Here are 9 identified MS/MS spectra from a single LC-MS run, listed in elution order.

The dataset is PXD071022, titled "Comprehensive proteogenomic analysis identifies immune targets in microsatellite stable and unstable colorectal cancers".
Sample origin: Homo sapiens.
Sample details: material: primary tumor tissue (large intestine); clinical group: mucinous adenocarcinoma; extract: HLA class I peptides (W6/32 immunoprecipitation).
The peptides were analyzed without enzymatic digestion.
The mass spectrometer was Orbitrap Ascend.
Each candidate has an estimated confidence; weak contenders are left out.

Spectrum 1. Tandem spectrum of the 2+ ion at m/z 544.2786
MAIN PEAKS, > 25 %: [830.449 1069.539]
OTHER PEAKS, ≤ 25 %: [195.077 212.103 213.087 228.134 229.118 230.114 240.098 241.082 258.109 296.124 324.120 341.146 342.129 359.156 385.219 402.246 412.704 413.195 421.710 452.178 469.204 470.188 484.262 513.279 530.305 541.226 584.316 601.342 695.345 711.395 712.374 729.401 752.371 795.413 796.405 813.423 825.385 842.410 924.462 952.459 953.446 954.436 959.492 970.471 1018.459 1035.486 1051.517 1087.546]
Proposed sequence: QETQAQRQV
ID confidence: firm
Molecular formula: C43H74N16O17 | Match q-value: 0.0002 | From protein: Myeloid cell nuclear differentiation antigen (MNDA, P41218) | Species: Homo sapiens | Order taken from the database: none
Annotation:
- 228.134: y2-18
- 229.118: y2-17
- 230.114: a2
- 240.098: b2-18
- 241.082: b2-17
- 258.109: b2
- 341.146: b3-18
- 342.129: b3-17
- 359.156: b3
- 385.219: y3-17
- 402.246: y3
- 412.704: b7-18(2+)
- 413.195: b7-17(2+)
- 421.710: b7(2+)
- 469.204: b4-18
- 470.188: b4-17
- 484.262: internal QAQR
- 513.279: y4-17
- 530.305: y4
- 541.226: b5-17
- 584.316: y5-17
- 601.342: y5
- 712.374: y6-17
- 729.401: y6
- 813.423: y7-17
- 825.385: b7-17
- 830.449: y7
- 842.410: b7
- 952.459: b8-18
- 953.446: b8-17
- 959.492: y8
- 970.471: b8
- 1087.546: p

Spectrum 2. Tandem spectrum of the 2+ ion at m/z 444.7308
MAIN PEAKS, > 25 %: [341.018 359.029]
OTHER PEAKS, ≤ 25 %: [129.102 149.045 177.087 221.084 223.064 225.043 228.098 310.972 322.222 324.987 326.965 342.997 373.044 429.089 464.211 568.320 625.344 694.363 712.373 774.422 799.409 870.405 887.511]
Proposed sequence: RPNLSGSSA
ID confidence: good
Molecular formula: C35H61N13O14 | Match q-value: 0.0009 | From protein: EMILIN-1 (EMILIN1, Q9Y6C2) | Species: Homo sapiens | Order taken from the database: R1-S5
Annotation:
- 177.087: y2
- 568.320: b5
- 625.344: b6
- 694.363: b7-18
- 712.373: b7
- 799.409: b8

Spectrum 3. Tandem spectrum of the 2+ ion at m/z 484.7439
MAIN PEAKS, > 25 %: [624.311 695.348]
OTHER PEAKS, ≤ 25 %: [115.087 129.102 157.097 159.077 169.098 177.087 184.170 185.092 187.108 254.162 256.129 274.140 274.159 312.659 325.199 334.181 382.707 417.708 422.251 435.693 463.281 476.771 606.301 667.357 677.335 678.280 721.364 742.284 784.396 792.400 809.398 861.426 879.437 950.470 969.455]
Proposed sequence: APRPSDAPSA
ID confidence: firm
Molecular formula: C40H65N13O15 | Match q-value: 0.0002 | From protein: Mitogen-activated protein kinase kinase kinase 6 (MAP3K6, O95382) | Species: Homo sapiens | Order taken from the database: A1-P2, S5-D6
Annotation:
- 157.097: internal PS-28
- 159.077: y2-18
- 169.098: b2
- 177.087: y2
- 185.092: internal PS
- 254.162: internal PR
- 256.129: y3-18
- 274.140: y3
- 312.659: b6(2+)
- 325.199: b3
- 422.251: b4
- 606.301: b6-18
- 624.311: b6
- 667.357: a7
- 677.335: b7-18
- 695.348: b7
- 792.400: b8
- 861.426: b9-18
- 879.437: b9

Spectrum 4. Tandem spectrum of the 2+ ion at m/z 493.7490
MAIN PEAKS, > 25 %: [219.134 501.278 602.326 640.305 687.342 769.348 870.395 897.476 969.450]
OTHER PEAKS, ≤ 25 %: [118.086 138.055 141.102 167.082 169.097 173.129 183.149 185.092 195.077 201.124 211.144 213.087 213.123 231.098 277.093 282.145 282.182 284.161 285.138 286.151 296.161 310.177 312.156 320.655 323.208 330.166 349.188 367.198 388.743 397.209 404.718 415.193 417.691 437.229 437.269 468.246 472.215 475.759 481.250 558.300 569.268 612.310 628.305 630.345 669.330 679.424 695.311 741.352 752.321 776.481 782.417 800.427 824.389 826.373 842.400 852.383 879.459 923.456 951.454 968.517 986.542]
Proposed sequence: REEGPAETV-[-0.9840]
ID confidence: firm
Molecular formula: C40H67N13O16 | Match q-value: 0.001 | From protein: Death-inducer obliterator 1 (DIDO1, Q9BTC0) | Species: Homo sapiens | Order taken from the database: R1-E2
Annotation:
- 285.138: b5(2+)
- 286.151: b2
- 320.655: b6(2+)
- 415.193: b3
- 472.215: b4
- 569.268: b5
- 612.310: a6
- 640.305: b6
- 741.352: a7
- 752.321: b7-17
- 769.348: b7
- 842.400: a8
- 852.383: b8-18
- 870.395: b8

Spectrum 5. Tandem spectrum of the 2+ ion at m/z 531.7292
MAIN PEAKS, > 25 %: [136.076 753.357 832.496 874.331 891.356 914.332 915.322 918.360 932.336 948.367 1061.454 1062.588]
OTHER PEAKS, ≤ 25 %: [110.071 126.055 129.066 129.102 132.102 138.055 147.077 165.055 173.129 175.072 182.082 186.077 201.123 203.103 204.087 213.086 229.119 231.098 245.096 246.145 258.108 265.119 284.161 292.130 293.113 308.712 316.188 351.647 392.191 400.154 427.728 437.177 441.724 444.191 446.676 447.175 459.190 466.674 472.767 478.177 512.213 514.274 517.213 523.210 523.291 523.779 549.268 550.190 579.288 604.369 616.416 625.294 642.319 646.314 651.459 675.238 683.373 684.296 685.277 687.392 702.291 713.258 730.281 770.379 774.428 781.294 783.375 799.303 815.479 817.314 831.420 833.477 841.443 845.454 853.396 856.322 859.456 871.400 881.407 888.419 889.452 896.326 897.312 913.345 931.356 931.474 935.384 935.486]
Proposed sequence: QEHGDYSNI
ID confidence: firm
Molecular formula: C44H63N13O18 | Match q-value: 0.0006 | From protein: Spermatogenesis-associated protein 13 (SPATA13, Q96N96) | Species: Homo sapiens | Order taken from the database: Q1-E2, H3-Y6
Annotation:
- 110.071: H immonium
- 132.102: y1
- 136.076: Y immonium
- 229.119: y2-17
- 246.145: y2
- 258.108: b2
- 400.154: b7-18(2+)
- 459.190: y8-17(2+)
- 523.210: p-17(2+)
- 550.190: b5-17
- 713.258: b6-17
- 730.281: b6
- 799.303: b7-18
- 817.314: b7
- 913.345: b8-18
- 914.332: b8-17
- 931.356: b8
Another precursor seems to contribute: SSEAHLQQY (2+), giving b2 175.072, y1 182.082, b5 512.213, b6 625.294, b7 753.357, b8 881.407, y7 888.419

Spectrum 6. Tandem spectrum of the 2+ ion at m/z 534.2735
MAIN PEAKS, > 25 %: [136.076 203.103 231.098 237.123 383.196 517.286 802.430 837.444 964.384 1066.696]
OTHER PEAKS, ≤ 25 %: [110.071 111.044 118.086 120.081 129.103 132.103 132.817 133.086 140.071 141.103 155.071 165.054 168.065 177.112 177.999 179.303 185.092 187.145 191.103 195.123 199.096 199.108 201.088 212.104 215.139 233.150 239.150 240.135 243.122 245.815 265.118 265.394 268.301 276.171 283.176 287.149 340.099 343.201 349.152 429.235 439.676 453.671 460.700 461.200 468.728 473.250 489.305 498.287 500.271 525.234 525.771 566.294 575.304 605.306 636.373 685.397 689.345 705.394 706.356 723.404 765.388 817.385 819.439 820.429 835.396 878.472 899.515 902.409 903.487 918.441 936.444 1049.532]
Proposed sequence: TENSFKQTI
ID confidence: firm
Molecular formula: C46H74N12O17 | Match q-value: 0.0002 | From protein: Semaphorin-3C (SEMA3C, Q99985) | Species: Homo sapiens | Order taken from the database: T1-E2, K6-Q7
Annotation:
- 120.081: F immonium
- 132.103: y1
- 203.103: a2
- 215.139: y2-18
- 231.098: b2
- 233.150: y2
- 343.201: y3-18
- 349.152: internal NSF
- 468.728: b8(2+)
- 489.305: y4
- 636.373: y5
- 705.394: y6-18
- 723.404: y6
- 817.385: b7-18
- 819.439: y7-18
- 820.429: y7-17
- 835.396: b7
- 837.444: y7
- 918.441: b8-18
- 936.444: b8

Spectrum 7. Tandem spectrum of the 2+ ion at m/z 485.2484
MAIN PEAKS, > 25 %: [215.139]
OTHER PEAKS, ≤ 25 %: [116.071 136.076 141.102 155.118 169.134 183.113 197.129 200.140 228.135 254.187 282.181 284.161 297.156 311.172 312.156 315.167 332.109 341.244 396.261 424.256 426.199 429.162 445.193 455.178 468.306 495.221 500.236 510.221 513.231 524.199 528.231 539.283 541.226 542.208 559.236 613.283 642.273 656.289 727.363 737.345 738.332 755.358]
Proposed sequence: NISEDPVPV
ID confidence: firm
Molecular formula: C42H68N10O16 | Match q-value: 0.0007 | From protein: VIP peptides (VIP, P01282) | Species: Homo sapiens | Order taken from the database: N1-I2, E4-D5, P8-V9
Annotation:
- 197.129: y2-18
- 200.140: a2
- 215.139: y2
- 228.135: b2
- 297.156: b3-18
- 312.156: internal DPV
- 315.167: b3
- 332.109: internal SED
- 426.199: b4-18
- 429.162: internal SEDP
- 445.193: internal ISED
- 541.226: b5-18
- 542.208: b5-17
- 559.236: b5
- 656.289: b6
- 727.363: a7
- 737.345: b7-18
- 738.332: b7-17
- 755.358: b7

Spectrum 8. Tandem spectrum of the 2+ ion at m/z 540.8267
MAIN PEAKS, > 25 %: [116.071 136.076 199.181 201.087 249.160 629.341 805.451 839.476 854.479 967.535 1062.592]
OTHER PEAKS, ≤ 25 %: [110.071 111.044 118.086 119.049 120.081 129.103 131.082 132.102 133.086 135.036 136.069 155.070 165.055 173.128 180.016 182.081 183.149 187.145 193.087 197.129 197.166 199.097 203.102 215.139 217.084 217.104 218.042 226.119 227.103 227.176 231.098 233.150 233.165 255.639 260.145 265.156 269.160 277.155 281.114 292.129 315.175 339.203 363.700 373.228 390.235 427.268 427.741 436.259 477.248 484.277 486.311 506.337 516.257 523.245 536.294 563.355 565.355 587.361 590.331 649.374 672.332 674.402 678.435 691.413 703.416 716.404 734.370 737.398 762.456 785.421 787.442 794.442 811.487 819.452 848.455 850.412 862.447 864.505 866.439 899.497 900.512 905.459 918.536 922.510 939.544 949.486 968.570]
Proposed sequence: ILYQGKLFV
ID confidence: firm
Molecular formula: C54H85N11O12 | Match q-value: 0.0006 | From protein: GRAM domain-containing protein 2B (GRAMD2B, Q96HH9) | Species: Homo sapiens | Order taken from the database: none
Annotation:
- 118.086: y1
- 120.081: F immonium
- 136.076: Y immonium
- 199.181: a2
- 227.176: b2
- 265.156: y2
- 390.235: b3
- 427.741: y7(2+)
- 484.277: y8(2+)
- 506.337: y4
- 563.355: y5
- 691.413: y6
- 703.416: b6
- 854.479: y7

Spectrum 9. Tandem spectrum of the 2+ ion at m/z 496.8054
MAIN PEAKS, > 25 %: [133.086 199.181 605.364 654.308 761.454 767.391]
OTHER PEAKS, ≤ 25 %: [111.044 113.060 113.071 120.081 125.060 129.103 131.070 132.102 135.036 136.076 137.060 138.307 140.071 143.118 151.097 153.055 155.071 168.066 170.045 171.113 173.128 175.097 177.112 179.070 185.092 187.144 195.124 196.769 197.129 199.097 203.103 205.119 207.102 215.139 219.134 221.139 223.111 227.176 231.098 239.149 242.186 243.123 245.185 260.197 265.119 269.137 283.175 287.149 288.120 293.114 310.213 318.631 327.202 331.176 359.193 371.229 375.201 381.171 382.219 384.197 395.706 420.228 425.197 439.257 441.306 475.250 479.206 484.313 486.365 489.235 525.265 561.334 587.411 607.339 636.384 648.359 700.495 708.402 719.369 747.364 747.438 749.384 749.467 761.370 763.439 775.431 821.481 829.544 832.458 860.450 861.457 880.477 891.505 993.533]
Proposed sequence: YEITLLKI
ID confidence: good
Molecular formula: C48H81N9O13 | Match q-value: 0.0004 | From protein: Annexin A3 (ANXA3, P12429) | Species: Homo sapiens | Order taken from the database: none
Annotation:
- 132.102: y1
- 136.076: Y immonium
- 242.186: y2-18
- 260.197: y2
- 265.119: a2
- 293.114: b2
- 486.365: y4
- 489.235: b4-18
- 587.411: y5
- 700.495: y6
- 829.544: y7